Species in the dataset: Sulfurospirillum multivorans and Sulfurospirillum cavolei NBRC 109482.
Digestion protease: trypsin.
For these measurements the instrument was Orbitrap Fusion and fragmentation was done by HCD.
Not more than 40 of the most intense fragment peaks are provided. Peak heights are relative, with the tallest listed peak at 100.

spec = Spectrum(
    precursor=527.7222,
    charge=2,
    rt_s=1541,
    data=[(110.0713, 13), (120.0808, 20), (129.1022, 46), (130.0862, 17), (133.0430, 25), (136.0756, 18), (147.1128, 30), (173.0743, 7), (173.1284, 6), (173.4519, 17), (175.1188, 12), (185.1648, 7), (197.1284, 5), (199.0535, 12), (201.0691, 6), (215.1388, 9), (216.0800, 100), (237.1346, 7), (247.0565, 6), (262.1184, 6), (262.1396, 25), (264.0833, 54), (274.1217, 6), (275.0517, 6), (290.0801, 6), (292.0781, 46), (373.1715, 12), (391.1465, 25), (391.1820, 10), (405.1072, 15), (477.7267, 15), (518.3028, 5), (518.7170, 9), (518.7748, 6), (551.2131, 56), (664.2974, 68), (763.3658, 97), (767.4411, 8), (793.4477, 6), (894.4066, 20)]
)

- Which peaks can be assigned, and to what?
  147.11  y1
262.14  y2
391.18  y3
551.21  y4
664.30  y5
763.37  y6
894.41  y7
292.08  b2
391.15  b3
129.10  y1-H2O
130.09  y1-NH3
373.17  y3-H2O
133.04  a1
264.08  a2
518.72  p-H2O++
274.12  IC[+57.0215] internal
290.08  C[+57.0215]E internal
405.11  C[+57.0215]ED internal

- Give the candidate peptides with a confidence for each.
  C[+57.0215]MVIC[+57.0215]EDK
ID confidence: secure
Other candidates: -

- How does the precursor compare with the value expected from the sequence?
  The error is +0.5 ppm relative to the theoretical m/z of 527.7219.

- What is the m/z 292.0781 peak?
  You are looking at b2 at m/z 292.0781, which corresponds to the first 2 residues (CM), charge 1+.

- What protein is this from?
  Agmatine deiminase family protein (SMUL_2216, A0AA86AN66, Sulfurospirillum multivorans), residues 50 to 57.

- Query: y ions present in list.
  y1, y2, y3, y4, y5, y6 and y7.